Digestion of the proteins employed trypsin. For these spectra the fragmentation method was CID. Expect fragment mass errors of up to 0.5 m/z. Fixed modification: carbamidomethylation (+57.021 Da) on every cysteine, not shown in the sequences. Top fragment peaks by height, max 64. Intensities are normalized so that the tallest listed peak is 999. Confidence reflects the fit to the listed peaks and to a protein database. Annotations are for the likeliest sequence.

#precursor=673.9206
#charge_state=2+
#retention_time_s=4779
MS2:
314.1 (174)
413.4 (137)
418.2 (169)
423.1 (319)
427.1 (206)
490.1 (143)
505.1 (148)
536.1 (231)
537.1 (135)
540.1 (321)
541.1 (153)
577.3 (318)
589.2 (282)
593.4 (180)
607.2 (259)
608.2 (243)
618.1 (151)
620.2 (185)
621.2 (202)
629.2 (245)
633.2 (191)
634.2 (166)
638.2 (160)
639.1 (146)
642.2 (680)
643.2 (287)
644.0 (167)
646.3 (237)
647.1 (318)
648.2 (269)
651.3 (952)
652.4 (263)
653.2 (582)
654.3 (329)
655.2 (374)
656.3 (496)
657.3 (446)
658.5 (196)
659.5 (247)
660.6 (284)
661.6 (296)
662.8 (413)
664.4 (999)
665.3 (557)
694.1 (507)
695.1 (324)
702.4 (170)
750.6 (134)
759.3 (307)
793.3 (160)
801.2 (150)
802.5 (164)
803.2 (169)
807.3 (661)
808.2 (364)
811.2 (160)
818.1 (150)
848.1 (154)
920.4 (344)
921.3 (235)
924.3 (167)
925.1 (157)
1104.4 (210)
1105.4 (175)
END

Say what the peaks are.
y3 +YLK at 423.1, y4 +I at 536.1, y5 +A at 607.2, y6 +S at 694.1, y7 +L at 807.3, y8 +I at 920.4, y10 +AL at 1104.4, b3 +LEA at 314.1, b4 +L at 427.1, b5 +I at 540.1, b6 +L at 653.2, b8 +SA at 811.2, b9 +I at 924.3, y5-H2O at 589.2, b8-H2O at 793.3, b5 M+1 at 541.1, b6 M+1 at 654.3, y7 M+1 at 808.2, y8 M+1 at 921.3, y10 M+1 at 1105.4

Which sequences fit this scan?
LEALILSAIYLK
Estimated probability: 0.99
Other contenders: -

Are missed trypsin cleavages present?
None were missed.

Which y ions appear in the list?
y3, y4, y5, y6, y7, y8 and y10.

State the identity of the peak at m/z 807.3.
Ion y7 is the peak at m/z 807.3: the last 7 residues (LSAIYLK), charge 1+.

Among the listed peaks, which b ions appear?
b3, b4, b5, b6, b8 and b9.